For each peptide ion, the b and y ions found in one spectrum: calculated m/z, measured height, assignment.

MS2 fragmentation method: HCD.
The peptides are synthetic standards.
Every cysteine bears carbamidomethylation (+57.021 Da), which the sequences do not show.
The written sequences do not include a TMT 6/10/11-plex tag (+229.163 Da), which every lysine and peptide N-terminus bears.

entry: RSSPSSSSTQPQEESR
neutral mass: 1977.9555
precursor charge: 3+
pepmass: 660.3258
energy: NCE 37
peak_mz & Relative intensity & label \\
175.1190 & 0.07 & y1 \\
193.6393 & 0.01 & b1++ \\
237.1553 & 0.01 & b2++ \\
262.1510 & 0.18 & y2 \\
280.6713 & 0.03 & b3++ \\
372.7137 & 0.04 & b5++ \\
373.1774 & 0.19 & y6++ \\
386.2713 & 0.01 & b1 \\
391.1936 & 0.07 & y3 \\
416.2297 & 0.05 & b6++ \\
459.7458 & 0.10 & b7++ \\
503.2618 & 0.16 & b8++ \\
520.2361 & 0.09 & y4 \\
553.7856 & 0.15 & b9++ \\
560.3354 & 0.01 & b3 \\
617.8149 & 0.34 & b10++ \\
648.2947 & 0.14 & y5 \\
666.3412 & 0.01 & b11++ \\
730.3705 & 0.04 & b12++ \\
744.4202 & 0.02 & b5 \\
745.3475 & 1.00 & y6 \\
794.8918 & 0.03 & b13++ \\
831.4522 & 0.02 & b6 \\
859.4131 & 0.04 & b14++ \\
873.4061 & 0.09 & y7 \\
902.9292 & 0.02 & b15++ \\
918.4843 & 0.03 & b7 \\
974.4537 & 0.08 & y8 \\
1005.5162 & 0.04 & b8 \\
1061.4858 & 0.05 & y9 \\
1106.5640 & 0.07 & b9 \\
1148.5178 & 0.04 & y10 \\
1234.6226 & 0.07 & b10 \\
1322.5819 & 0.01 & y12 \\
1419.6346 & 0.02 & y13 \\

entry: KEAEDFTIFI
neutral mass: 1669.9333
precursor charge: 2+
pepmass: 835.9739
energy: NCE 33
peak_mz & Relative intensity & label \\
279.1703 & 0.14 & y2 \\
516.2923 & 0.35 & b5++ \\
587.4281 & 0.01 & b1 \\
589.8265 & 0.19 & b6++ \\
640.3503 & 1.00 & b7++ \\
696.8924 & 0.63 & b8++ \\
770.4266 & 0.20 & b9++ \\
916.5504 & 0.01 & b4 \\
1031.5774 & 0.04 & b5 \\
1178.6458 & 0.02 & b6 \\
1279.6935 & 0.06 & b7 \\
1392.7775 & 0.03 & b8 \\

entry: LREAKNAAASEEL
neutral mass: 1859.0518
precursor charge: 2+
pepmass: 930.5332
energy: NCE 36
peak_mz & Relative intensity & label \\
132.1019 & 0.03 & y1 \\
261.1445 & 0.03 & y2 \\
343.2543 & 0.09 & b1 \\
499.3554 & 0.10 & b2 \\
585.8716 & 0.29 & b6++ \\
621.3901 & 0.46 & b7++ \\
628.3979 & 0.10 & b3 \\
656.9087 & 0.84 & b8++ \\
692.4272 & 0.64 & b9++ \\
699.4351 & 0.04 & b4 \\
735.9433 & 0.45 & b10++ \\
759.4097 & 0.02 & y12++ \\
800.4646 & 1.00 & b11++ \\
864.9859 & 0.88 & b12++ \\
1056.6930 & 0.02 & b5 \\
1170.7360 & 0.04 & b6 \\
1232.6685 & 0.06 & y10 \\
1312.8102 & 0.04 & b8 \\
1361.7109 & 0.02 & y11 \\
1383.8473 & 0.04 & b9 \\
1517.8121 & 0.03 & y12 \\

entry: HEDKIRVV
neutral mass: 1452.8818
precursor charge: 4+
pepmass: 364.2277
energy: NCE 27
peak_mz & Relative intensity & label \\
118.0863 & 0.07 & y1 \\
184.1182 & 0.57 & b1++ \\
217.1547 & 0.05 & y2 \\
248.6395 & 0.14 & b2++ \\
306.1530 & 0.50 & b3++ \\
323.5237 & 0.15 & b4+++ \\
361.2184 & 0.04 & b5+++ \\
363.2273 & 0.03 & y7+++ \\
367.2291 & 0.78 & b1 \\
373.2558 & 0.23 & y3 \\
413.2521 & 0.21 & b6+++ \\
422.3025 & 0.59 & y5++ \\
446.2749 & 0.04 & b7+++ \\
479.8160 & 1.00 & y6++ \\
484.7819 & 0.11 & b4++ \\
486.3398 & 0.21 & y4 \\
496.2717 & 0.03 & b2 \\
541.3240 & 0.02 & b5++ \\
544.3373 & 1.00 & y7++ \\

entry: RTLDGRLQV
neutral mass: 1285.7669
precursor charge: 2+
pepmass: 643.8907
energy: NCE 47
peak_mz & Relative intensity & label \\
118.0863 & 0.06 & y1 \\
246.1448 & 0.07 & y2 \\
358.2186 & 0.45 & b4++ \\
359.2289 & 0.02 & y3 \\
386.2713 & 0.18 & b1 \\
386.7294 & 0.05 & b5++ \\
464.7799 & 0.18 & b6++ \\
487.3190 & 0.04 & b2 \\
521.3220 & 0.10 & b7++ \\
572.3515 & 1.00 & y5 \\
585.3513 & 0.09 & b8++ \\
600.4031 & 0.08 & b3 \\
687.3784 & 0.07 & y6 \\
715.4300 & 0.50 & b4 \\
772.4515 & 0.24 & b5 \\
800.4625 & 0.07 & y7 \\
901.5101 & 0.12 & y8 \\

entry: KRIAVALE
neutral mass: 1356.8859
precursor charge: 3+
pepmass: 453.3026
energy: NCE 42
peak_mz & Relative intensity & label \\
148.0604 & 0.43 & y1 \\
261.1445 & 0.11 & y2 \\
294.2177 & 0.02 & b1++ \\
372.2682 & 0.18 & b2++ \\
428.8103 & 0.07 & b3++ \\
464.3288 & 0.71 & b4++ \\
513.8630 & 1.00 & b5++ \\
549.3816 & 0.39 & b6++ \\
605.9236 & 0.02 & b7++ \\
1026.7188 & 0.04 & b5 \\